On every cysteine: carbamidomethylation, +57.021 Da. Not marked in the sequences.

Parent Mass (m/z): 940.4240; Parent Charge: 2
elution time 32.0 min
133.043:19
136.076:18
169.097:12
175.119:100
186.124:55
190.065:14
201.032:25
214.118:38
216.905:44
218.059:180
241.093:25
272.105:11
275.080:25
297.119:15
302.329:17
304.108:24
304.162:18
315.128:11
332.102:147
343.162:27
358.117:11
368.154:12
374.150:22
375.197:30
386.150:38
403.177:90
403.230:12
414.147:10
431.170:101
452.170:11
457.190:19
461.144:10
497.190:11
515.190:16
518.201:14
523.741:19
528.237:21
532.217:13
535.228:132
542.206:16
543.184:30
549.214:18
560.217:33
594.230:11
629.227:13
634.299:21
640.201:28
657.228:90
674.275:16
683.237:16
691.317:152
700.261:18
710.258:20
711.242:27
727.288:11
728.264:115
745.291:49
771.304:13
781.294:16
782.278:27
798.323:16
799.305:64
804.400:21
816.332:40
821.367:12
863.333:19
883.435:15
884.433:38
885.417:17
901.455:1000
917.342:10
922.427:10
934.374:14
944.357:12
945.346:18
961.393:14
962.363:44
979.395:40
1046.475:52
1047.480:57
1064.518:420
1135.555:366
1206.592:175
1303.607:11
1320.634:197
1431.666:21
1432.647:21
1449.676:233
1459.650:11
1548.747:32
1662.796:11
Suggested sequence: GCNVENAAYPIGVCAER
How sure: 99%
Alternative assignments: nothing close
PTMs: only the fixed ones
Share of listed intensity explained: 85%
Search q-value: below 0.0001
Observed mass: 1878.833 Da
Residues the ladder does not order: G1-C2
Labelled peaks: 175.119 is y1+ | 304.162 is y2+ | 375.197 is y3+ | 535.228 is y4+ | 634.299 is y5+ | 691.317 is y6+ | 804.400 is y7+ | 901.455 is y8+ | 1064.518 is y9+ | 1135.555 is y10+ | 1206.592 is y11+ | 1320.634 is y12+ | 1449.676 is y13+ | 1548.747 is y14+ | 1662.796 is y15+ | 218.059 is b2+ | 332.102 is b3+ | 431.170 is b4+ | 560.217 is b5+ | 745.291 is b7+ | 816.332 is b8+ | 979.395 is b9+ | 518.201 is y4-NH3+ | 884.433 is y8-NH3+ | 1303.607 is y12-NH3+ | 1431.666 is y13-H2O+ | 1432.647 is y13-NH3+ | 414.147 is b4-NH3+ | 542.206 is b5-H2O+ | 543.184 is b5-NH3+ | 657.228 is b6-NH3+ | 727.288 is b7-H2O+ | 728.264 is b7-NH3+ | 798.323 is b8-H2O+ | 799.305 is b8-NH3+ | 962.363 is b9-NH3+ | 190.065 is a2+ | 304.108 is a3+ | 403.177 is a4+ | 532.217 is a5+ | 186.124 is int NV-CO | 214.118 is int NV | 275.080 is int CN | 297.119 is int ENA-H2O | 315.128 is int ENA | 343.162 is int NVE | 374.150 is int CNV | 133.043 is imm(C(cam)) | 136.076 is imm(Y)

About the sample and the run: Sample origin: Giardia duodenalis assemblage B. Sample conditions: strain: WBC6; material: trophozoites; genotype: wild type (untransfected); medium: modified TYI-S-33. Protein digestion was performed with trypsin. Fragmentation: HCD; instrument: Q Exactive HF.